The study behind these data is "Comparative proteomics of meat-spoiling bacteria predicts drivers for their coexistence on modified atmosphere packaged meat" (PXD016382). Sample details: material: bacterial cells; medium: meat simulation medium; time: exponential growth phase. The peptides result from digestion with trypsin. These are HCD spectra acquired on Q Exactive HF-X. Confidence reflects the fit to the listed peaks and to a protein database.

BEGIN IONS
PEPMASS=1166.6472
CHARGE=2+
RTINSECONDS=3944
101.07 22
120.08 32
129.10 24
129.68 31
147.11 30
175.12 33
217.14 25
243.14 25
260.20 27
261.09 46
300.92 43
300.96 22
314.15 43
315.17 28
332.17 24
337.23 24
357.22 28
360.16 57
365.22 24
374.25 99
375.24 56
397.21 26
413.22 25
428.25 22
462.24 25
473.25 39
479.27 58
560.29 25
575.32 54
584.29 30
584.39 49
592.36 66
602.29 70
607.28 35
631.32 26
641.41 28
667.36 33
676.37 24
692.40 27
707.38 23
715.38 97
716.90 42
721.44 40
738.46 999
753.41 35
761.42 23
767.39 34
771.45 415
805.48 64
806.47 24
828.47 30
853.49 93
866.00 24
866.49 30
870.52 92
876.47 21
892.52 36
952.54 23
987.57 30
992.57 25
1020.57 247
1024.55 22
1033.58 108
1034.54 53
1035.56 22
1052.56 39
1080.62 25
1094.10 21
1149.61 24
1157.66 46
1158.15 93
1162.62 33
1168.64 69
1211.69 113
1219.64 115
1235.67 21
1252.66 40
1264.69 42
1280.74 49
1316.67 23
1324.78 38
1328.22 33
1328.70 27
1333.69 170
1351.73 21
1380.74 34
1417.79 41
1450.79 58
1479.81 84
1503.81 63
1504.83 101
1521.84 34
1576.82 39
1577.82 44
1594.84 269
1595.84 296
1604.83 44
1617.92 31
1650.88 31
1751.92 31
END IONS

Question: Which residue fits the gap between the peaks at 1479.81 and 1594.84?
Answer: It works out to 115.03, which fits aspartate (D) (residue mass 115.03).

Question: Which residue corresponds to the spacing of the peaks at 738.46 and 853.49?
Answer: The gap is 115.03, which matches aspartate (D), residue mass 115.03.

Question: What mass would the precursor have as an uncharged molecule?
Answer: Mass (neutral) 2331.280 Da, computed as (m/z − 1.00728) × 2.

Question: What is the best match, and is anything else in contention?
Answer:
#1 EMVLELISHLSQVDPGPINIK 0.99

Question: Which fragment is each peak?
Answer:
Imm-Q 101.07
y_1-H2O+ 129.10
y_1+ 147.11
internal LE 243.14
y_2+ 260.20
b_2+ 261.09
internal SQV 315.17
a_3+ 332.17
y_3-NH3+ 357.22
b_3+ 360.16
internal PGPI 365.22
y_3+ 374.25
internal LSQV 428.25
b_4+ 473.25
internal PGPIN 479.27
y_11-H2O++ 575.32
b_5-H2O+ 584.29
y_5+ 584.39
internal PGPINI 592.36
b_5+ 602.29
y_6+ 641.41
b_6+ 715.38
y_7-NH3+ 721.44
y_7+ 738.46
b_7+ 828.47
y_8+ 853.49
y_16++ 866.00
y_9+ 952.54
b_9-H2O+ 1034.54
b_9+ 1052.56
y_10+ 1080.62
p-H2O++ 1157.66
p-NH3++ 1158.15
b_11+ 1252.66
y_12+ 1280.74
b_12+ 1380.74
y_13+ 1417.79
b_13+ 1479.81
y_14+ 1504.83
b_14-H2O+ 1576.82
b_14-NH3+ 1577.82
b_14+ 1594.84
b_14+ isotope 1595.84
y_15+ 1617.92

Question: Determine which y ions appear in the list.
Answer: y1, y2, y3, y5, y6, y7, y8, y9, y10, y12, y13, y14, y15 and y16.